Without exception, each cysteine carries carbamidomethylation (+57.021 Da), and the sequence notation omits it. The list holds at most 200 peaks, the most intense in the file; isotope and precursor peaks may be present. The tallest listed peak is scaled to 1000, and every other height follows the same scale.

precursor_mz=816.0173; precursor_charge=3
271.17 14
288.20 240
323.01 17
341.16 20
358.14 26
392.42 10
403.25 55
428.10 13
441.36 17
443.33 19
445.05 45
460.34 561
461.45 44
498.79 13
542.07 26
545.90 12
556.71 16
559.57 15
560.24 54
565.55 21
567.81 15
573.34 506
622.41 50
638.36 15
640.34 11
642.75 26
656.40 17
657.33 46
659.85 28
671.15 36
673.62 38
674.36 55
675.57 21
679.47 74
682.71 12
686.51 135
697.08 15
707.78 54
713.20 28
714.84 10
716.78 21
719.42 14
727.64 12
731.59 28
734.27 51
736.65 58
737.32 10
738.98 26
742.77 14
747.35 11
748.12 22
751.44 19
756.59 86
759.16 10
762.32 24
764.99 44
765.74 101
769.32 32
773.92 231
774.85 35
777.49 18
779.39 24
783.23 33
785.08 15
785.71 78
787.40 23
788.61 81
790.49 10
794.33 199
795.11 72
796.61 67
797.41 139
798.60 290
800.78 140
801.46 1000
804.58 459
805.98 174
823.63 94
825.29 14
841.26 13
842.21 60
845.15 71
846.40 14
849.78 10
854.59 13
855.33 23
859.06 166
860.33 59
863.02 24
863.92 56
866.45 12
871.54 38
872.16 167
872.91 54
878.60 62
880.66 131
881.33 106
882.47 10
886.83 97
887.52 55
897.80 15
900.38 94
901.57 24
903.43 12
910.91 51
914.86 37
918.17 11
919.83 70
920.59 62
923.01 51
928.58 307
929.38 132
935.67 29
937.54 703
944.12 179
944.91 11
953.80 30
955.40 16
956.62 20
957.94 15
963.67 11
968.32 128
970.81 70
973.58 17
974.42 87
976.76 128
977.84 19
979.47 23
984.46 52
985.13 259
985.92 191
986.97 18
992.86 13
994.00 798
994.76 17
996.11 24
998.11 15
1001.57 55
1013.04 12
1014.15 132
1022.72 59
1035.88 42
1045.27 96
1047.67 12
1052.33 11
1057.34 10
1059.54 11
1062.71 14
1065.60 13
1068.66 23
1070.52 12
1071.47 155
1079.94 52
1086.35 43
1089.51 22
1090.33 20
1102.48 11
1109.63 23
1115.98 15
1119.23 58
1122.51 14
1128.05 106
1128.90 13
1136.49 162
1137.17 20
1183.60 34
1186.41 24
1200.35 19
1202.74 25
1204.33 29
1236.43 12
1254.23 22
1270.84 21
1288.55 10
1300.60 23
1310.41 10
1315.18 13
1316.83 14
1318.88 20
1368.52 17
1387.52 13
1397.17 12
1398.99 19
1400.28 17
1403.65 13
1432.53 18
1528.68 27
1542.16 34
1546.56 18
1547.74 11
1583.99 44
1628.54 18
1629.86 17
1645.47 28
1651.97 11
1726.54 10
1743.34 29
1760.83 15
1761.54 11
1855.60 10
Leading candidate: DNQSDNGQDDNDNNVDILGDLR
Confidence: 0.99
Formula: C94H148N32O45 | Monoisotopic mass: 2445.0276 Da | Error: +1.0 ppm | Explained intensity: 50% | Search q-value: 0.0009 | Species: Nephila pilipes
Assigned peaks: 288.20 is y2+, 358.14 is b3+, 403.25 is y3+, 445.05 is b4+, 460.34 is y4+, 461.45 is y4+ isotope, 560.24 is b5+, 573.34 is y5+, 622.41 is y11++, 659.85 is b12++, 674.36 is b6+, 679.47 is y12++, 686.51 is y6+, 716.78 is b13++, 773.92 is b14++, 794.33 is y14++, 801.46 is y7+, 823.63 is b15++, 880.66 is b16++, 886.83 is y16++, 900.38 is y8+, 901.57 is y8+ isotope, 928.58 is b17-H2O++, 937.54 is b17++, 944.12 is y17++, 974.42 is b9+, 985.13 is b18-H2O++, 994.00 is b18++, 1001.57 is y18++, 1045.27 is y19++, 1079.94 is b20++, 1089.51 is b10+, 1090.33 is b10+ isotope, 1136.49 is b21++, 1645.47 is b15+

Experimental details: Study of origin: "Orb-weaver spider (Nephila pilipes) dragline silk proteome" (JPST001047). Derived from Nephila pilipes. The sample: material: dragline silk. The proteins were cleaved with trypsin. These spectra were measured on LTQ Orbitrap. Fragment tolerance: 0.5 m/z.